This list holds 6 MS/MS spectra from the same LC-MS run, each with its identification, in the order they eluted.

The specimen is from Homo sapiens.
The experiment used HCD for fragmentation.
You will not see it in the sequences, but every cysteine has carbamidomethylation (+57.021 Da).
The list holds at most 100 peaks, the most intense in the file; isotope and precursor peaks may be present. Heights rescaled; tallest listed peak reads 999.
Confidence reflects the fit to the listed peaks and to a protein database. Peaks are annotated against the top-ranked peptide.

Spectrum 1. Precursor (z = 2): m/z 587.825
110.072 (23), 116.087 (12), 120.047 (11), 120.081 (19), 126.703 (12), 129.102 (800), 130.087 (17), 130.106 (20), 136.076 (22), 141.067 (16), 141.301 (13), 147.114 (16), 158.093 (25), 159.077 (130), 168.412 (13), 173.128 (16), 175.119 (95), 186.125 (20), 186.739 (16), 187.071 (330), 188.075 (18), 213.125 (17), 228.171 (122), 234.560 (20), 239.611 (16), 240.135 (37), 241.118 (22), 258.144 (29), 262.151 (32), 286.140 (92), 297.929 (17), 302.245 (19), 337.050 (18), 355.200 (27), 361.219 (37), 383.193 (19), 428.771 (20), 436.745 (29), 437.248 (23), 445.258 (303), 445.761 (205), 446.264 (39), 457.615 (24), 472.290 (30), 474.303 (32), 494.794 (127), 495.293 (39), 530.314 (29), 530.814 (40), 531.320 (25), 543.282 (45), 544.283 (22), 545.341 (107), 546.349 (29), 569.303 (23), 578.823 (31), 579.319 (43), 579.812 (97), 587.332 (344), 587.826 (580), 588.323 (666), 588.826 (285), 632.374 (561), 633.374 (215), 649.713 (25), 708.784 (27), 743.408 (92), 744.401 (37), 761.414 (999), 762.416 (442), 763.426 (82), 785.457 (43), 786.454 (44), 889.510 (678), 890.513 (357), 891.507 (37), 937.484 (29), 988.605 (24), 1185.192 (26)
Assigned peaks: y1 +R = 175.119; y2 +S = 262.151; y3 +V = 361.219; y4 +I = 474.303; y5 +A = 545.341; y6 +S = 632.374; y7 +E = 761.414; y8 +K = 889.510; y8(2+) = 445.258; b2 +[+43.0058]-LE = 286.140; b4 +KE = 543.282; y1-NH3 = 158.093; y7-H2O = 743.408; y8-NH3(2+) = 436.745; a1 = 129.102; a2 = 258.144; parent-H2O(2+) = 578.823; parent(2+) = 587.826; internal SA-H2O = 141.067; internal SA = 159.077; a1+i = 130.106; y8-NH3(2+)+i = 437.248; y8(2+)+i = 445.761; y8(2+)+2i = 446.264; b4+i = 544.283; y5+i = 546.349; parent-H2O(2+)+i = 579.319; parent(2+)+i = 588.323; parent(2+)+2i = 588.826; y6+i = 633.374; y7+i = 762.416; y7+2i = 763.426; y8+i = 890.513
Putative peptide: [+43.0058]-LEKESAIVSR, secure, 99%

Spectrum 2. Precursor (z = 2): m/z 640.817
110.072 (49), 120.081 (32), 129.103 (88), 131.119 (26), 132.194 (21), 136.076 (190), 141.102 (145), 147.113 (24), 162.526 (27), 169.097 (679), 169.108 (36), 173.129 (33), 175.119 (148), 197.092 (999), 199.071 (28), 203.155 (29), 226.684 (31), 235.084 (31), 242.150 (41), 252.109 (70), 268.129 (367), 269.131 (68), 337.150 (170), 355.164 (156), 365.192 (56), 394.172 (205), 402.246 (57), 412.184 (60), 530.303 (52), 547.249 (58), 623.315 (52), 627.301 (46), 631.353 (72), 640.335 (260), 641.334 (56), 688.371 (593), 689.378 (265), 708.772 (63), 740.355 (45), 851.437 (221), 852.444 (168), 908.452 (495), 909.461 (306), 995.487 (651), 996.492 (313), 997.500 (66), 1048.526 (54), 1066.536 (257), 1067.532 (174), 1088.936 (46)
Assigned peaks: y1 +R = 175.119; y3 +NI = 402.246; y4 +Q = 530.303; y5 +T = 631.353; y6 +G = 688.371; y7 +Y = 851.437; y8 +G = 908.452; y9 +S = 995.487; y10 +A = 1066.536; y10-H2O = 1048.526; b2-H2O = 197.092; b3-H2O = 268.129; b4-H2O = 355.164; b5-H2O = 412.184; Imm-Y = 136.076; b3-H2O+i = 269.131; y6+i = 689.378; y7+i = 852.444; y8+i = 909.461; y9+i = 996.492; y9+2i = 997.500; y10+i = 1067.532
Putative peptide: [+42.0106]-TAASGYGTQNIR, secure, 99%

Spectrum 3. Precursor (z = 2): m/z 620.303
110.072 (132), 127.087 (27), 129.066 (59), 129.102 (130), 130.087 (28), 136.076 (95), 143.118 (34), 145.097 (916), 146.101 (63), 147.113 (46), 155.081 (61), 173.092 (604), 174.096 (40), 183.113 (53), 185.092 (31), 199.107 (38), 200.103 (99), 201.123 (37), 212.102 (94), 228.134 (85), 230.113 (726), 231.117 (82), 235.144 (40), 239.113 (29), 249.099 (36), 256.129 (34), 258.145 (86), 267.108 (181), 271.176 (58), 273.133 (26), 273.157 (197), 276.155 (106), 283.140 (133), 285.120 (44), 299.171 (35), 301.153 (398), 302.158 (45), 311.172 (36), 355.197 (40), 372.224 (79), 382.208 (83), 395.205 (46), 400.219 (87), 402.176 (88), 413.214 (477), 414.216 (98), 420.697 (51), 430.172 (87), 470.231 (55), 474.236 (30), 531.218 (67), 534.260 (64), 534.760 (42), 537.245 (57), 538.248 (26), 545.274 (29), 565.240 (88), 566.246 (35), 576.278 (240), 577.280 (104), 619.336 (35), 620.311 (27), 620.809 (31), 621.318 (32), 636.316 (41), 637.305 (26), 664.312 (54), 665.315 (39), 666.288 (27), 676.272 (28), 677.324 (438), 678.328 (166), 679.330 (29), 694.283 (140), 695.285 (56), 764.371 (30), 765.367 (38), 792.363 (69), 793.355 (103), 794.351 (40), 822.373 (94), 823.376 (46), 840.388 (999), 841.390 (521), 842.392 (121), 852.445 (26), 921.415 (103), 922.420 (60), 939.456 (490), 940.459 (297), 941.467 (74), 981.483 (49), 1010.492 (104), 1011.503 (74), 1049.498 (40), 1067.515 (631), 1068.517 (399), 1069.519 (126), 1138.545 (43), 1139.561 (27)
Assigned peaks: y1 +K = 147.113; y2 +E = 276.155; y3 +H = 413.214; y4 +Y = 576.278; y5 +T = 677.324; y6 +Y = 840.388; y6(2+) = 420.697; y7 +V = 939.456; y7(2+) = 470.231; y8 +A = 1010.492; y9 +G = 1067.515; y9(2+) = 534.260; y10 +A = 1138.545; b2 +TA = 173.092; b3 +G = 230.113; b4 +A = 301.153; b5 +V = 400.219; y1-H2O = 129.102; y1-NH3 = 130.087; y2-H2O = 258.145; y3-H2O = 395.205; y6-H2O = 822.373; y9-H2O = 1049.498; b2-H2O = 155.081; b3-H2O = 212.102; b4-H2O = 283.140; b5-H2O = 382.208; b6-H2O = 545.274; a2 = 145.097; a4 = 273.157; a5 = 372.224; internal AG = 129.066; internal AGA = 200.103; internal GAV = 228.134; internal HE-CO = 239.113; internal HE-H2O = 249.099; internal HE = 267.108; internal AGAV = 299.171; internal TYH = 402.176; internal YHE = 430.172; internal TYHE = 531.218; internal YTYH = 565.240; Imm-H = 110.072; Imm-Y = 136.076; a2+i = 146.101; b2+i = 174.096; b3+i = 231.117; b4+i = 302.158; y3+i = 414.216; y9(2+)+i = 534.760; internal YTYH+i = 566.246; y4+i = 577.280; y5+i = 678.328; y5+2i = 679.330; y6-H2O+i = 823.376; y6+i = 841.390; y6+2i = 842.392; y7+i = 940.459; y7+2i = 941.467; y8+i = 1011.503; y9+i = 1068.517; y9+2i = 1069.519
Putative peptide: TAGAVYTYHEK, secure, 99%

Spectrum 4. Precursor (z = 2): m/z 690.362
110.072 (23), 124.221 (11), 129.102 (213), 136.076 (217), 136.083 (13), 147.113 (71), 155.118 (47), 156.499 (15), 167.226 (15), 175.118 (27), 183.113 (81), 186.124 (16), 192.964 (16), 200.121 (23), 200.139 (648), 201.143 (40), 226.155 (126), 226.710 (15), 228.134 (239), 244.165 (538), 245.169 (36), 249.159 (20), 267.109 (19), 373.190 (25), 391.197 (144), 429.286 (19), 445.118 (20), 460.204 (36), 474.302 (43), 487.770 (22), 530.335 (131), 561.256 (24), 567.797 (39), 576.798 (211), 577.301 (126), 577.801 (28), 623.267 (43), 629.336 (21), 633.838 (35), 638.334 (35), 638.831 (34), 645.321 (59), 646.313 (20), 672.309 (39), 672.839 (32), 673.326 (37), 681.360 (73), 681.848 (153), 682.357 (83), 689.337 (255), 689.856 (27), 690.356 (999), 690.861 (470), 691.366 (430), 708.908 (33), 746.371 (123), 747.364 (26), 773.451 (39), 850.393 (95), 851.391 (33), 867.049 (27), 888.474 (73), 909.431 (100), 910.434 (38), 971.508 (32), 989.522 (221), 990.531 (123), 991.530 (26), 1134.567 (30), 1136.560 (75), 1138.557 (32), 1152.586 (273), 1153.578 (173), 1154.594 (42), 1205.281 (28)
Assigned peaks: y1 +K = 147.113; y2 +P = 244.165; y4 +GK = 429.286; y5 +T = 530.335; y7 +KD = 773.451; y8 +D = 888.474; y9 +T = 989.522; y10 +Y = 1152.586; y10(2+) = 576.798; b2 +NL = 228.134; b3 +Y = 391.197; b7 = 850.393; b10 +TGK = 1136.560; y1-H2O = 129.102; y2-H2O = 226.155; y9-H2O = 971.508; y10-H2O = 1134.567; y10-H2O(2+) = 567.797; b3-H2O = 373.190; a2 = 200.139; parent-H2O(2+) = 681.360; parent-NH3(2+) = 681.848; parent(2+) = 690.356; internal GK = 186.124; internal TDKD = 460.204; Imm-Y = 136.076; a2+i = 201.143; y2+i = 245.169; y10(2+)+i = 577.301; y10(2+)+2i = 577.801; parent(2+)+i = 690.861; parent(2+)+2i = 691.366; b7+i = 851.391; y9+i = 990.531; y9+2i = 991.530
Putative peptide: NLYTDKDTGKPK, secure, 99%

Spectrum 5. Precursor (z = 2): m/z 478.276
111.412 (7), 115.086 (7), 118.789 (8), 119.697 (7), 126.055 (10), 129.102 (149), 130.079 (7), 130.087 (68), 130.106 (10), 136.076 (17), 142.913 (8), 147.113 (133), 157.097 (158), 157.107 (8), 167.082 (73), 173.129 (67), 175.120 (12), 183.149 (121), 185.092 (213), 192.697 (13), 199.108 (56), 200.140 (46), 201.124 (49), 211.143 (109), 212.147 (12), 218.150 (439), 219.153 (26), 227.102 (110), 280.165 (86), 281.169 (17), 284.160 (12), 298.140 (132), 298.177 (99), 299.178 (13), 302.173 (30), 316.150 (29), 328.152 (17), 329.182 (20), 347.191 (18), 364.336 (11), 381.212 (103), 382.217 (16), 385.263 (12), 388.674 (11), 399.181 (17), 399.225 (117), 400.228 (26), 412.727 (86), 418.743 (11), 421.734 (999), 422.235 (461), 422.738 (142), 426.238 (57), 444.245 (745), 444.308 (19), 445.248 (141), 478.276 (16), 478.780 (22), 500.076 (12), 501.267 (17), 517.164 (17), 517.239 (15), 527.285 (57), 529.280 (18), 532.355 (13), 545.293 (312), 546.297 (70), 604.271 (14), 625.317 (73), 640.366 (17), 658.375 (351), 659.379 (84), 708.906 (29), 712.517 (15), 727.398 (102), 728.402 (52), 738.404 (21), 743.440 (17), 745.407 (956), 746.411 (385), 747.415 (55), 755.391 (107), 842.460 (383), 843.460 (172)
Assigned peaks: y1 +K = 147.113; y2 +A = 218.150; y3 +E = 347.191; y4 +P = 444.245; y5 +T = 545.293; y6 +L = 658.375; y7 +S = 745.407; y8 +P = 842.460; y8(2+) = 421.734; b2 +IP = 211.143; b3 +S = 298.177; b7 = 738.404; y1-H2O = 129.102; y1-NH3 = 130.087; y2-H2O = 200.140; y2-NH3 = 201.124; y3-H2O = 329.182; y4-H2O = 426.238; y5-H2O = 527.285; y6-H2O = 640.366; y7-H2O = 727.398; y8-H2O(2+) = 412.727; b3-H2O = 280.165; a2 = 183.149; parent(2+) = 478.276; internal PS-CO = 157.097; internal PS-H2O = 167.082; internal PS = 185.092; internal TP = 199.108; internal PE = 227.102; internal SLT-H2O = 284.160; internal PEA = 298.140; internal SLT = 302.173; internal TPE = 328.152; internal PSLT = 399.225; internal PSLTPE = 625.317; y1-H2O+i = 130.106; b2+i = 212.147; y2+i = 219.153; b3-H2O+i = 281.169; b3+i = 299.178; internal PSLT+i = 400.228; y8(2+)+i = 422.235; y8(2+)+2i = 422.738; y4+i = 445.248; y5+i = 546.297; y6+i = 659.379; y7-H2O+i = 728.402; y7+i = 746.411; y7+2i = 747.415; y8+i = 843.460
Putative peptide: IPSLTPEAK, secure, 99%

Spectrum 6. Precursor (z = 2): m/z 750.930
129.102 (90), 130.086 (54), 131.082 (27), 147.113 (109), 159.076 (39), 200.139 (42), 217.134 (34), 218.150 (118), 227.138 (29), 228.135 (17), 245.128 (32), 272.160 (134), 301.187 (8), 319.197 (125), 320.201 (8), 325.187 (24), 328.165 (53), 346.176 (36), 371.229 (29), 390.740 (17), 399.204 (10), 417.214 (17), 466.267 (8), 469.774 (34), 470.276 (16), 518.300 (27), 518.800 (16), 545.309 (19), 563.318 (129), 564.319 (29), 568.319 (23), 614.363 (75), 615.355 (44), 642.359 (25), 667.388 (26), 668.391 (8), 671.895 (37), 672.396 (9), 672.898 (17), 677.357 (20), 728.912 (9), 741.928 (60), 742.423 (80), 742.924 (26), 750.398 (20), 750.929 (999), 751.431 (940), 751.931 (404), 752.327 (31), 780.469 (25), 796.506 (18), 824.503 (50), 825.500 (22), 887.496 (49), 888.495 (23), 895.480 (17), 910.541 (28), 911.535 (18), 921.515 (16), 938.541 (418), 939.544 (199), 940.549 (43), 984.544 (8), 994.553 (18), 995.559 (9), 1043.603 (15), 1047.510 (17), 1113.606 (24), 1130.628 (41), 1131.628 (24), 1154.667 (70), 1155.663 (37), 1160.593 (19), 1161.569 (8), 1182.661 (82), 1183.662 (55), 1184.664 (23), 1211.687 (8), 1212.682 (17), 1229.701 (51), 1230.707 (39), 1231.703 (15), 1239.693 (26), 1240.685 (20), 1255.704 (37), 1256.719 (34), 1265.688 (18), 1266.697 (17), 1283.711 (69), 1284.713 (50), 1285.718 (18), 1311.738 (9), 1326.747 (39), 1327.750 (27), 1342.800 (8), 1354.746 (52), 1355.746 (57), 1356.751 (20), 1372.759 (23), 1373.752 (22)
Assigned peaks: y1 +K = 147.113; y2 +A = 218.150; y3 +T = 319.197; y4 +F = 466.267; y5 +P = 563.318; y6 +N = 677.357; y8 +PL = 887.496; y9 +R = 1043.603; y10 +S = 1130.628; y11 +V = 1229.701; y11(2+) = 615.355; y12(2+) +I = 671.895; b2 +SA = 159.076; b3 +I = 272.160; b4 +V = 371.229; b6 +SR = 614.363; b8 +PL = 824.503; b9 +N = 938.541; b9(2+) = 469.774; b10(2+) +P = 518.300; b11 +F = 1182.661; b12 +T = 1283.711; b12(2+) = 642.359; b13 +A = 1354.746; y1-H2O = 129.102; y1-NH3 = 130.086; y2-H2O = 200.139; y3-H2O = 301.187; y5-H2O = 545.309; y10-NH3 = 1113.606; y11-H2O = 1211.687; y11-NH3 = 1212.682; b9-NH3 = 921.515; a2 = 131.082; a8 = 796.506; a9 = 910.541; a11 = 1154.667; a13 = 1326.747; parent-H2O(2+) = 741.928; parent-NH3(2+) = 742.423; parent(2+) = 750.929; internal PF-CO = 217.134; internal LN = 228.135; internal PF = 245.128; internal PLN = 325.187; internal PFT-H2O = 328.165; internal PFT = 346.176; internal PFTA = 417.214; y3+i = 320.201; b9(2+)+i = 470.276; b10(2+)+i = 518.800; y5+i = 564.319; y12(2+)+i = 672.396; parent-NH3(2+)+i = 742.924; parent(2+)+i = 751.431; parent(2+)+2i = 751.931; b8+i = 825.500; y8+i = 888.495; b9+i = 939.544; b9+2i = 940.549; y10+i = 1131.628; a11+i = 1155.663; b11+i = 1183.662; b11+2i = 1184.664; y11+i = 1230.707; y11+2i = 1231.703; b12+i = 1284.713; b12+2i = 1285.718; a13+i = 1327.750; b13+i = 1355.746; b13+2i = 1356.751
Putative peptide: SAIVSRPLNPFTAK, secure, 99%